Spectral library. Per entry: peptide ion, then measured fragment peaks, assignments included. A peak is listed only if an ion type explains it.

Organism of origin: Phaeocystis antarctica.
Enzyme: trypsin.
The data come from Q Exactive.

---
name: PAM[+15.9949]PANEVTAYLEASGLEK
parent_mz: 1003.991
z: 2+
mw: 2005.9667
mass_to_charge: [141.102, 147.112, 155.082, 169.097, 173.091, 201.087, 201.124, 215.139, 243.135, 244.092, 252.134, 316.132, 343.160, 412.182, 446.261, 511.248, 533.293, 604.329, 733.370, 1009.519, 1080.547, 1181.601, 1280.672, 1691.857]
rel: [37, 13, 7, 100, 12, 12, 8, 9, 60, 33, 9, 96, 10, 17, 16, 15, 36, 14, 17, 36, 20, 58, 38, 83]
ion: ["a2", "y1", "TA-H2O internal", "b2", "TA internal", "EA internal", "VT internal", "LE-CO internal", "LE internal", "NE internal", "b3-CH4SO", "b3", "NEV internal", "PANE internal", "y4", "PANEV internal", "y5", "y6", "y7", "y9", "y10", "y11", "y12", "y16"]
Certainty: 99%

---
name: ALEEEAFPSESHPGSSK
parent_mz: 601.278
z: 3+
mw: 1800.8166
mass_to_charge: [129.102, 130.086, 147.112, 157.133, 185.128, 312.119, 330.129, 370.124, 388.133, 457.239, 458.210, 475.250, 506.737, 538.224, 580.269, 699.339, 828.386, 915.410, 994.454, 1012.467, 1159.532]
rel: [35, 14, 17, 100, 45, 13, 16, 20, 6, 11, 12, 65, 69, 15, 6, 14, 7, 26, 11, 76, 11]
ion: ["y1-H2O", "y1-NH3", "y1", "a2", "b2", "EEA-H2O internal", "EEA internal", "EEE-H2O internal", "EEE internal", "y5-H2O", "y9²⁺", "y5", "y10²⁺", "PSESH internal", "y11²⁺", "y7", "y8", "y9", "y10-H2O", "y10", "y11"]
Certainty: 99%